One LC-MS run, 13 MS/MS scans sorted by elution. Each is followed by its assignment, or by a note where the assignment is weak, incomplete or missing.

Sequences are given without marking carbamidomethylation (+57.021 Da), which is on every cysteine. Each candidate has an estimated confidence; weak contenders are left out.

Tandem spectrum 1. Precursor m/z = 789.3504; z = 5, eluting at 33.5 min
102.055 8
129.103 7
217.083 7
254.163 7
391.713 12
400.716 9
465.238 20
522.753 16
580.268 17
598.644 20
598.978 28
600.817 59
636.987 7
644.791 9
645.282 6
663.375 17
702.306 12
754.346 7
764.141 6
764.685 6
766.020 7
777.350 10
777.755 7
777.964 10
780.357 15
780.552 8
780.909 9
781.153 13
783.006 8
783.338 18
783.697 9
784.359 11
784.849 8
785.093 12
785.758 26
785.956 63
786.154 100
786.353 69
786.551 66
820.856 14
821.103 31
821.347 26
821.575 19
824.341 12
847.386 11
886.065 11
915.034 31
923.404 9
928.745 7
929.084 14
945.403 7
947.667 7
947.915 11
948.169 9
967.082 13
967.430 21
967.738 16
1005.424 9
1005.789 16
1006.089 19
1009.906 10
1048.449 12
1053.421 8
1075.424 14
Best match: RPSHGKHEDDEDEDEEEDQPRPDHPPQRPSRPE (prob. 90%)
Mods: none
Monoisotopic mass: 3941.7185 Da
Peak assignments: 102.06 E immonium, 254.16 b2, 391.71 b7-18^2, 400.72 b7^2, 465.24 b8^2, 522.75 b9^2, 580.27 b10^2, 598.64 y15^3, 598.98 y15^3+i, 600.82 y10^2, 636.99 y16^3, 644.79 b11^2, 663.38 b6, 702.31 b12^2, 766.02 y19^3, 785.76 p-18^5, 785.96 p-17^5, 786.15 p-17^5+i, 786.35 p-17^5+2i, 786.55 p-17^5+3i, 824.34 b14^2, 847.39 y21^3, 915.03 b23^3, 928.75 y23^3, 929.08 y23^3+i, 967.08 y24^3, 1005.42 y25^3, 1048.45 y26^3, 1075.42 b18^2

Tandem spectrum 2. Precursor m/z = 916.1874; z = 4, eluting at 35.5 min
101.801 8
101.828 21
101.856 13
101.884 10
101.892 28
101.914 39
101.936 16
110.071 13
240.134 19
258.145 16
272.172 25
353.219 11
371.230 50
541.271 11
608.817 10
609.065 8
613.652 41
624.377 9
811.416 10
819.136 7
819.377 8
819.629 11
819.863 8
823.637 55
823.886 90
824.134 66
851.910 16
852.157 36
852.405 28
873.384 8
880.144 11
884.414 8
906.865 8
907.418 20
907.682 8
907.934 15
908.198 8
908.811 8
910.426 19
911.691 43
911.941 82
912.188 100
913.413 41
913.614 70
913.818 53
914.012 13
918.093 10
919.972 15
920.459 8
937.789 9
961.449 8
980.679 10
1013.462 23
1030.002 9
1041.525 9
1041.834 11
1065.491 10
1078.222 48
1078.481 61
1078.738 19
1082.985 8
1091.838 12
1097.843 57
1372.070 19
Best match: EKLPGVGGGNN(deam)N(deam)KEHAHTTTAPTTATNHPADQHEK (prob. 15%) / EKLPGVGGGN(deam)N(deam)NKEHAHTTTAPTTATNHPADQHEK (prob. 15%) / EKLPGVGGGN(deam)NN(deam)KEHAHTTTAPTTATNHPADQHEK (prob. 10%) / something unlisted (prob. 60%)
Peak assignments (first sequence): 110.07 H immonium, 240.13 b2-18, 258.15 b2, 353.22 b3-18, 371.23 b3, 541.27 y4, 624.38 b6, 823.64 y32^4, 823.89 y32^4+i, 824.13 y32^4+2i, 910.43 y17^2, 911.69 p-18^4, 911.94 p-17^4, 912.19 p-17^4+i, 913.41 b18-17^2, 961.45 y8, 1013.46 y29^3, 1065.49 y31^3, 1097.84 y32^3

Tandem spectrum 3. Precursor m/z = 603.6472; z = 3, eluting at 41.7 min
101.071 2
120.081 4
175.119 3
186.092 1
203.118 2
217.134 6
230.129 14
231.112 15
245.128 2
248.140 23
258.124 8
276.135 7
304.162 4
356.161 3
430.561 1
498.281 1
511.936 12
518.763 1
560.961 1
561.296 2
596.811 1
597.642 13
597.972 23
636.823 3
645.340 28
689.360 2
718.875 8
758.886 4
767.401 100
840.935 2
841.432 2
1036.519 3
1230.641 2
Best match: QFPFPRP(ox)PHQKEER (prob. 25%) / QFPFPRPP(ox)HQKEER (prob. 25%) / QFPFPRPPH(ox)QKEER (prob. 20%) / something unlisted (prob. 30%)
Peak assignments (first sequence): 101.07 a1, 120.08 F immonium, 175.12 y1, 217.13 internal FP-28, 245.13 internal FP, 248.14 a2, 258.12 b2-18, 276.14 b2, 304.16 y2, 356.16 b3-17, 498.28 internal PFPR, 511.94 y12^3, 518.76 y8^2, 560.96 y13^3, 561.30 y4, 596.81 y9^2, 597.64 p-18^3, 597.97 p-17^3, 636.82 y10-17^2, 645.34 y10^2, 689.36 y5, 718.88 y11^2, 758.89 y12-17^2, 767.40 y12^2, 840.94 y13^2, 841.43 y13^2+i, 1036.52 y8

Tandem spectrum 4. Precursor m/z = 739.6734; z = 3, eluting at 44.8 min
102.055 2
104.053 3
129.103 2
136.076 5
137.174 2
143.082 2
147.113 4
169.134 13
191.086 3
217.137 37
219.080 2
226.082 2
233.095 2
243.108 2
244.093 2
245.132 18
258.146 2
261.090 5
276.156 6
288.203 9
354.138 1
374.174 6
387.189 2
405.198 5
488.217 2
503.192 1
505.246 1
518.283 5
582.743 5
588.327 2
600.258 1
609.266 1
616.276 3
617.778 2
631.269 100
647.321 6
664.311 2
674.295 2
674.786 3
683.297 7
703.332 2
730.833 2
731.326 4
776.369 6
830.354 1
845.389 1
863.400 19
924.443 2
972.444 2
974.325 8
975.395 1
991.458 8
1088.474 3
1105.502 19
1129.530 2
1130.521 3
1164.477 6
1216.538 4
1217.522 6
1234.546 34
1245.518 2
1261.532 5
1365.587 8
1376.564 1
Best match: QHGNIGGPYYGTN(-nh3)TADTGTGPR (prob. 30%) / something unlisted (prob. 70%)
Peak assignments: 136.08 Y immonium, 664.31 b7, 703.33 y7, 924.44 b9, 972.44 y10, 1130.52 y12

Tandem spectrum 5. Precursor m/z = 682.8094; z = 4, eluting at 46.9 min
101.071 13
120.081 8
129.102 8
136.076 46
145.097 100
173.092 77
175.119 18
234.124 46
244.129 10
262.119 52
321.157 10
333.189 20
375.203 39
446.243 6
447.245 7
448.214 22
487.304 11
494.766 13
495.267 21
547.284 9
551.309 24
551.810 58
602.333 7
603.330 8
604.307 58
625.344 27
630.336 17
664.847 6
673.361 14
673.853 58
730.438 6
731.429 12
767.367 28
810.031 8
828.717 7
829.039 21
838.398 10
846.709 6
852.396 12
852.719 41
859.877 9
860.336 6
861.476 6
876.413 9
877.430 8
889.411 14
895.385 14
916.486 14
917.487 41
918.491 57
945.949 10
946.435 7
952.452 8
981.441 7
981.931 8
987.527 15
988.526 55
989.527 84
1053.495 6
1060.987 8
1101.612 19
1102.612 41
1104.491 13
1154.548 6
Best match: TAAGGYSDDIN(deam)KQHDTTNAYGVDTGR (prob. 70%) / TAAGGYSDDINKQ(deam)HDTTNAYGVDTGR (prob. 20%)
Peak assignments (first sequence): 101.07 Q immonium, 136.08 Y immonium, 145.10 a2, 173.09 b2, 175.12 y1, 244.13 b3, 333.19 y3, 448.21 y4, 547.28 y5, 604.31 y6, 767.37 y7, 810.03 y22^3, 829.04 y23^3, 838.40 y8, 852.72 y24^3, 889.41 y16^2, 945.95 y17^2, 952.45 y9, 981.44 b19^2, 1053.50 y10, 1060.99 y19^2, 1104.49 y20^2, 1154.55 y11

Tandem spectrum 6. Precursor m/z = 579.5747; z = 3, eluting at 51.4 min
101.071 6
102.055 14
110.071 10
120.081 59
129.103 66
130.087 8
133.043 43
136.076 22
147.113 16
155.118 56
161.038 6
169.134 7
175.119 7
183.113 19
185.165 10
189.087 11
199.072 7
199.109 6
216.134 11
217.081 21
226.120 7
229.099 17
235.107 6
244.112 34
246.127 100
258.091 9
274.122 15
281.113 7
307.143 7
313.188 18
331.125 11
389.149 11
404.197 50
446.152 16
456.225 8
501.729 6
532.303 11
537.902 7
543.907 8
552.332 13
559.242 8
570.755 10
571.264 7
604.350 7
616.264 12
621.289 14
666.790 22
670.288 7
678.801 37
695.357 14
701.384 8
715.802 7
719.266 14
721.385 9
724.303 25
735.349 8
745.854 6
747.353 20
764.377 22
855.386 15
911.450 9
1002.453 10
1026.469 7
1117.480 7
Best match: unidentified

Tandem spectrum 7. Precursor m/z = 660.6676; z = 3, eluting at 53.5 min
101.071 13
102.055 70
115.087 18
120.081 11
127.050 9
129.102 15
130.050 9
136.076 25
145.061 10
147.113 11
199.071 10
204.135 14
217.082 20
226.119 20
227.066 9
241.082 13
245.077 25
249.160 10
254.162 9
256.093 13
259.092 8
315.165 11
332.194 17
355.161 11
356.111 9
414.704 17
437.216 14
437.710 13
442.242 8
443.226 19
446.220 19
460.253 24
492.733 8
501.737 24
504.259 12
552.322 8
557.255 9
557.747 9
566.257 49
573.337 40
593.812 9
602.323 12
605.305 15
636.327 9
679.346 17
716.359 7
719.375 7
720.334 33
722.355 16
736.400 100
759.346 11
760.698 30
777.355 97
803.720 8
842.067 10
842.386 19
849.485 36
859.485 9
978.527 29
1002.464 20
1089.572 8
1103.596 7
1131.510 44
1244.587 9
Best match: RPSYTN(deam)GPQEIYIQQGK (prob. 99%)
Mods: deamidation on N6
Monoisotopic mass: 1978.9749 Da
Peak assignments: 101.07 Q immonium, 102.06 E immonium, 129.10 y1-18, 136.08 Y immonium, 147.11 y1, 199.07 internal TN(deam)-18, 204.14 y2, 217.08 internal TN(deam), 226.12 internal PQ, 254.16 b2, 315.17 y3-17, 332.19 y3, 355.16 internal PQE, 437.71 b8^2, 442.24 y4-18, 443.23 y4-17, 460.25 y4, 492.73 b9-18^2, 501.74 b9^2, 504.26 b4, 557.26 b10-18^2, 557.75 b10-17^2, 566.26 b10^2, 573.34 y5, 593.81 y10-17^2, 602.32 y10^2, 605.31 b5, 679.35 y12-18^2, 719.38 y6-17, 720.33 b6, 736.40 y6, 759.35 b7-18, 777.36 b7, 849.49 y7, 978.53 y8, 1002.46 b9, 1131.51 b10, 1244.59 b11

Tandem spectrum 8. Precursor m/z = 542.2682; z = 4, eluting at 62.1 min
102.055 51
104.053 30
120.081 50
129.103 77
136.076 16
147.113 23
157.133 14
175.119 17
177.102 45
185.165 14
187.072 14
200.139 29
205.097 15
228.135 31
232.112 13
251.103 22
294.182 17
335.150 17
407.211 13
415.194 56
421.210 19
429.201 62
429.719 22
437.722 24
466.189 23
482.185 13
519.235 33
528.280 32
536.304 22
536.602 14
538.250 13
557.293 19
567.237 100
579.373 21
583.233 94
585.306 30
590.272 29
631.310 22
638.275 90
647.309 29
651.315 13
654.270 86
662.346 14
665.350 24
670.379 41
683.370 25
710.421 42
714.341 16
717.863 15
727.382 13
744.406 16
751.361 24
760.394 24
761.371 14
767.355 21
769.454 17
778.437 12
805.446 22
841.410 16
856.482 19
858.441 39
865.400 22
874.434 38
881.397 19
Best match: REEIGEEN(deam)KQSSLEEIFK (prob. 70%) / REEIGEENKQ(deam)SSLEEIFK (prob. 25%)
Peak assignments (first sequence): 102.06 E immonium, 120.08 F immonium, 129.10 y1-18, 147.11 y1, 294.18 y2, 415.19 b3, 528.28 b4, 536.30 y4, 585.31 b5, 662.35 y11^2, 665.35 y5, 714.34 b6, 717.86 y12-18^2, 751.36 b13^2, 778.44 y6

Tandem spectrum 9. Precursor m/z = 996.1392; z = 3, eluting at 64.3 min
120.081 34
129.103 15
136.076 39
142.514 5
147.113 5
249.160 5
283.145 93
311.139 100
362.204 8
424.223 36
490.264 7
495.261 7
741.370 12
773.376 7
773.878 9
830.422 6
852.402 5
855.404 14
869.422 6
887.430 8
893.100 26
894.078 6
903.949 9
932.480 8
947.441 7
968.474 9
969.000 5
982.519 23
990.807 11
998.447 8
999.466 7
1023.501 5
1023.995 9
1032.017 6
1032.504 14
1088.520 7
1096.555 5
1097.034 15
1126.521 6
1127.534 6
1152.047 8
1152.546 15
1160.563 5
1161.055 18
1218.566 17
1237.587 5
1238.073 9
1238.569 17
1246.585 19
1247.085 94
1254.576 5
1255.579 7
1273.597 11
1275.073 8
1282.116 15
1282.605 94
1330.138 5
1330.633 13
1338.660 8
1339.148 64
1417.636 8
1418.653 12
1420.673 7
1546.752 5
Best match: FYLAGNQEQEFLKYQQ(deam)EQGGHQSQK (prob. 40%) / FYLAGNQEQEFLKYQQEQ(deam)GGHQSQK (prob. 35%) / FYLAGNQEQEFLKYQ(deam)QEQGGHQSQK (prob. 20%)
Peak assignments (first sequence): 120.08 F immonium, 129.10 y1-18, 136.08 Y immonium, 147.11 y1, 283.15 a2, 311.14 b2, 362.20 y3, 424.22 b3, 490.26 y4, 495.26 b4, 741.37 y7, 773.88 y13^2, 830.42 y14^2, 852.40 y8-17, 869.42 y8, 903.95 y15^2, 968.47 y16^2, 998.45 y9, 1023.50 y17-18^2, 1024.00 y17-17^2, 1032.50 y17^2, 1088.52 y18-17^2, 1097.03 y18^2, 1127.53 y10, 1152.05 b19^2, 1152.55 y19-17^2, 1161.06 y19^2, 1237.59 y21-18^2, 1238.07 y21-17^2, 1238.57 y11-17, 1246.59 y21^2, 1255.58 y11, 1273.60 y22-17^2, 1282.12 y22^2, 1330.14 y23-17^2, 1330.63 y23-17^2+i, 1338.66 y23^2, 1418.65 y12, 1420.67 b24^2, 1546.75 y13

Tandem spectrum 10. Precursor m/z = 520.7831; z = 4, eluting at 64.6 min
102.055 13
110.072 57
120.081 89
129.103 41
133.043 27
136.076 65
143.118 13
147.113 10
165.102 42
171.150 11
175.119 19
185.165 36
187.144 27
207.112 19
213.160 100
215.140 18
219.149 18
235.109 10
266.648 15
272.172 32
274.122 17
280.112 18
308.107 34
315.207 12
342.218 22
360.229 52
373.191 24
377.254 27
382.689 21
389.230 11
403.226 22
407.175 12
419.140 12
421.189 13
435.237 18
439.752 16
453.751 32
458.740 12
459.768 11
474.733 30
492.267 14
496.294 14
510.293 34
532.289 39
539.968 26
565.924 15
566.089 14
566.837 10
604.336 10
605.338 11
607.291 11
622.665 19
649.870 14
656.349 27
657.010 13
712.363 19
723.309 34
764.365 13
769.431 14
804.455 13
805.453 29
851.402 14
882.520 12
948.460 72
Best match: LTLNRNGLHLPSYS(-h2o)PYPR (prob. 55%) / LTLNRNGLHLPS(-h2o)YSPYPR (prob. 30%)
Peak assignments (first sequence): 110.07 H immonium, 136.08 Y immonium, 175.12 y1, 187.14 a2, 215.14 b2, 266.65 y4^2, 272.17 y2, 382.69 y6^2, 435.24 y3, 474.73 y8^2, 510.29 b9^2, 532.29 y4, 566.84 b10^2, 622.67 y16^3, 649.87 b12-18^2, 656.35 y11^2, 764.37 y6, 769.43 b7, 851.40 y7, 882.52 b8, 948.46 y8

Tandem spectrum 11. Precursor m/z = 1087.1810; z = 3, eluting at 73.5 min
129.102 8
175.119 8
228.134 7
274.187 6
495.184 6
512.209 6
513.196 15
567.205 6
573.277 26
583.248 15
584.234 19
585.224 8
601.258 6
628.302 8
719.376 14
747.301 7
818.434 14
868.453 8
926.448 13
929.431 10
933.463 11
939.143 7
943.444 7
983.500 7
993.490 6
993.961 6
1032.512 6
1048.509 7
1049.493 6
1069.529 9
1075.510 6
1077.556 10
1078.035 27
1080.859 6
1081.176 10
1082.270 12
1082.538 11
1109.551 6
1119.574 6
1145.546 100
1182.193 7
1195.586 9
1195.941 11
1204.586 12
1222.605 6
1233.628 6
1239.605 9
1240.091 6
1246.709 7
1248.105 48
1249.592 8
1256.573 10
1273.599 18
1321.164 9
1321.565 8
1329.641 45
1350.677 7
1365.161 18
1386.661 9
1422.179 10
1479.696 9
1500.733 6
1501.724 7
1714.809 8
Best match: EATNNAYSNTEVIHDVNIQPDDVSATGEVR isolated at M+1 (prob. 90%)
Mods: none
Monoisotopic mass: 3257.5073 Da
Peak assignments: 175.12 y1, 228.13 internal NI, 274.19 y2, 512.21 b5-18, 513.20 b5-17, 573.28 y11^2, 583.25 b6-18, 584.23 b6-17, 601.26 b6, 628.30 y12-18^2, 719.38 y7, 747.30 b7-17, 818.43 y8, 926.45 y17^2, 933.46 y9, 1032.51 y19^2, 1081.18 p-17^3, 1145.55 y11, 1195.59 y22-18^2, 1204.59 y22^2, 1239.61 y23-17^2, 1248.11 y23^2, 1256.57 y12-17, 1273.60 y12, 1329.64 y24^2, 1365.16 y25^2, 1422.18 y26^2, 1500.73 y14, 1714.81 y16

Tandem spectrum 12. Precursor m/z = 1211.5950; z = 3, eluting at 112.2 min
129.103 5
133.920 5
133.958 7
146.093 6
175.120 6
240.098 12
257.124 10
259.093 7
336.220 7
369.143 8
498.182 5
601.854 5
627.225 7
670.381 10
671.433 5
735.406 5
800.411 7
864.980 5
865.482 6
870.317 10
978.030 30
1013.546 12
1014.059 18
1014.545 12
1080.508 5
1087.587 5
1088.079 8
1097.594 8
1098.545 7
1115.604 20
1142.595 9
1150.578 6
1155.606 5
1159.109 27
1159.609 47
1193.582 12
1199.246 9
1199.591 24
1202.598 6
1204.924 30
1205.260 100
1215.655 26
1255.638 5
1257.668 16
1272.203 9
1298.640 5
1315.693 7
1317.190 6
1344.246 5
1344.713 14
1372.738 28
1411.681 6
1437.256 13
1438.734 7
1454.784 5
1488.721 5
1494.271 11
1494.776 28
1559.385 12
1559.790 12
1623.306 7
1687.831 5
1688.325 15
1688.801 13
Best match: Q(deam)QEEENEGGSILSGFAPEFLEHAFVVDRQIVR isolated at M+1 (prob. 85%) / something unlisted (prob. 15%)
Mods: deamidation on Q1
Monoisotopic mass: 3630.7591 Da
Peak assignments: 175.12 y1, 240.10 b2-18, 259.09 internal EE, 336.22 y5^2, 369.14 b3-18, 498.18 b4-18, 601.85 y10^2, 627.23 b5-18, 670.38 y11^2, 671.43 y5, 864.98 y14^2, 865.48 y14^2+i, 870.32 b7-18, 978.03 y16^2, 1013.55 y17^2, 1115.60 y19^2, 1150.58 y20-17^2, 1159.11 y20^2, 1159.61 y20^2+i, 1205.26 p-18^3, 1215.66 y21^2, 1272.20 y22^2, 1315.69 y23^2, 1372.74 y25^2, 1437.26 y26^2, 1494.27 y27^2, 1494.78 y27^2+i, 1623.31 y29^2, 1687.83 y30^2, 1688.33 y30^2+i

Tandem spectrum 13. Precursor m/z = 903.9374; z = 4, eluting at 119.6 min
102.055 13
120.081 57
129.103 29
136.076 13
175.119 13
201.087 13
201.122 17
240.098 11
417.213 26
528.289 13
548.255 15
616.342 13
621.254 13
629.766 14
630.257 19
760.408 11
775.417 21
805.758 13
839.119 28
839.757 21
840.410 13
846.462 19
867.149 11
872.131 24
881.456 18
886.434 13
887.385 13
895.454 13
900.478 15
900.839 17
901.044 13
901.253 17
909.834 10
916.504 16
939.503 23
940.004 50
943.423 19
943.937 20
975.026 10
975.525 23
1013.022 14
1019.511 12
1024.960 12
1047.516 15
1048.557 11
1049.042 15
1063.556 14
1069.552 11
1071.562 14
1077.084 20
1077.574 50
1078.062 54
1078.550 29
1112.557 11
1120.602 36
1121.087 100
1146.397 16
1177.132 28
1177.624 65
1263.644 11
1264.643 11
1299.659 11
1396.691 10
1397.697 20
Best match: QQEEEN(deam)EGSNILSGFAPEFLKEAFGVNMQIVR isolated at M+1 (prob. 35%) / QQEEENEGSN(deam)ILSGFAPEFLKEAFGVNMQIVR isolated at M+1 (prob. 20%) / QQEEEN(deam)EGSN(deam)ILSGFAPEFLKEAFGVNMQIVR (prob. 10%) / something unlisted (prob. 35%)
Peak assignments (first sequence): 102.06 E immonium, 120.08 F immonium, 175.12 y1, 240.10 b2-17, 760.41 y6, 916.50 y8, 939.50 y16^2, 940.00 y16^2+i, 975.03 y17^2, 975.53 y17^2+i, 1048.56 y18^2, 1063.56 y9, 1077.08 y19^2, 1120.60 y20^2, 1146.40 b10, 1177.13 y21^2, 1177.62 y21^2+i, 1263.64 y11, 1264.64 y11+i

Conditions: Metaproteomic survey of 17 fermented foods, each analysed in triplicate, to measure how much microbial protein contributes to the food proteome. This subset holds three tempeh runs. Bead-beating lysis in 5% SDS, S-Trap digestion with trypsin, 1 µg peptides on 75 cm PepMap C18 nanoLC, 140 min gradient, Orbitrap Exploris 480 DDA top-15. The peptides come from proteins digested with trypsin. Fragmentation was carried out by HCD, with Orbitrap Exploris 480 as the instrument.